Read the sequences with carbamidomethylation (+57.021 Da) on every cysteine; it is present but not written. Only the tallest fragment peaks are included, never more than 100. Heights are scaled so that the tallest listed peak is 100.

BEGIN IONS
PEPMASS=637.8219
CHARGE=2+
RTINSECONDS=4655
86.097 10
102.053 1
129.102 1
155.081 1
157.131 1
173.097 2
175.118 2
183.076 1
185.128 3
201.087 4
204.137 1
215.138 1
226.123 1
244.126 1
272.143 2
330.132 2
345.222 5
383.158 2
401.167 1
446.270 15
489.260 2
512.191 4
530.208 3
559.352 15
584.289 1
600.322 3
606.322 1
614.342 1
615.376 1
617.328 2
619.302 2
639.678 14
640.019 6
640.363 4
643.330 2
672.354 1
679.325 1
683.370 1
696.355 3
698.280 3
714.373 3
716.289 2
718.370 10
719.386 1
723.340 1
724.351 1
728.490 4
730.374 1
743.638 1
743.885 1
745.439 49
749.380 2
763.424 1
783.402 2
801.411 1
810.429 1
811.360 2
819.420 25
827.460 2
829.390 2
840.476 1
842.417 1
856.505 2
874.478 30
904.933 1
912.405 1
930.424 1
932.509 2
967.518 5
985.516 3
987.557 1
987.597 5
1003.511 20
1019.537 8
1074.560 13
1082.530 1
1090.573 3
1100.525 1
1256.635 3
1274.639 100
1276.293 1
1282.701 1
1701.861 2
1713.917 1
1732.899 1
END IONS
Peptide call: EAAEEWLTGLR - 99%
Chemical formula: C56H87N15O19; Share of listed intensity explained: 65%; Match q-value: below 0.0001; Precursor neutral mass: 1273.629 Da
Labelled peaks:
175.118,y1
345.222,y3
446.270,y4
559.352,y5
745.439,y6
874.478,y7
1003.511,y8
1074.560,y9
201.087,b2
401.167,b4
530.208,b5
716.289,b6
930.424,b8
1100.525,b10
985.516,y8-H2O
183.076,b2-H2O
383.158,b4-H2O
512.191,b5-H2O
698.280,b6-H2O
811.360,b7-H2O
912.405,b8-H2O
1082.530,b10-H2O
102.053,a1
244.126,a3
1274.639,prec
215.138,internal LT
86.097,Imm-L/I

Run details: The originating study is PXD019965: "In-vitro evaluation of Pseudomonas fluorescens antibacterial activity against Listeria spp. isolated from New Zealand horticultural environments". The sample comes from Pseudomonas fluorescens. Sample details: material: cells; medium: BHI broth; time: 24 h growth; extract: whole-cell lysate, tryptic digest. The protease here was trypsin. The mass spectrometer was TripleTOF 6600.